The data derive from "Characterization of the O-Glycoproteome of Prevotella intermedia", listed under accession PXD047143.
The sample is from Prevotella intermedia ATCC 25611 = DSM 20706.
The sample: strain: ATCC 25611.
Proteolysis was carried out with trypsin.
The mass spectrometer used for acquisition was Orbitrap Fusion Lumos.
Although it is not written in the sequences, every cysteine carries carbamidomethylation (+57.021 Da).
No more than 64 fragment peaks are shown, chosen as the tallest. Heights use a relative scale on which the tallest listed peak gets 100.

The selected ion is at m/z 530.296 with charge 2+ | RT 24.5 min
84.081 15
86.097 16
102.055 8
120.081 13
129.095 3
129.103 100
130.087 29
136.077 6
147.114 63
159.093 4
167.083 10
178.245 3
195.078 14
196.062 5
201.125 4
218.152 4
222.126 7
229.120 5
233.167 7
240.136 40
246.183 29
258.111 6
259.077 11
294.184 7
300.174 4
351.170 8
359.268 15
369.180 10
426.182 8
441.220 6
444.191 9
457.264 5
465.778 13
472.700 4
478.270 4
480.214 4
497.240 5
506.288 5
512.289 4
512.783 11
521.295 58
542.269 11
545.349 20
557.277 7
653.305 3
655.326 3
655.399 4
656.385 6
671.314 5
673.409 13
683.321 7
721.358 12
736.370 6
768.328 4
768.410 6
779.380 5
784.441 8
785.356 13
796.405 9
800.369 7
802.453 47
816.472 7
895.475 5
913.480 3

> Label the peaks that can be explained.
129.10 → y1-H2O
147.11 → y1
521.30 → precursor-H2O(2+)
802.45 → y6
240.14 → b2-H2O
246.18 → y2
130.09 → y1-NH3
545.35 → y4
86.10 → imm. L/I
84.08 → imm. K-NH3
359.27 → y3
465.78 → y7(2+)
673.41 → y5
369.18 → b3-H2O
444.19 → internal EQW
796.41 → b6-H2O
784.44 → y6-H2O
426.18 → internal EQW-H2O
351.17 → b5(2+)
102.06 → a1
557.28 → internal EQWL
683.32 → b5-H2O
656.39 → y5-NH3
258.11 → internal EQ
497.24 → b4-H2O
895.48 → b7-H2O
457.26 → y7-NH3(2+)
300.17 → internal WL
159.09 → imm. W
913.48 → b7

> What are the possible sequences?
{"EKEQWLVK": "confident, 99%"}

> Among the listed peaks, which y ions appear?
y1, y2, y3, y4, y5, y6 and y7.

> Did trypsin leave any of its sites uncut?
n = 1; after K2.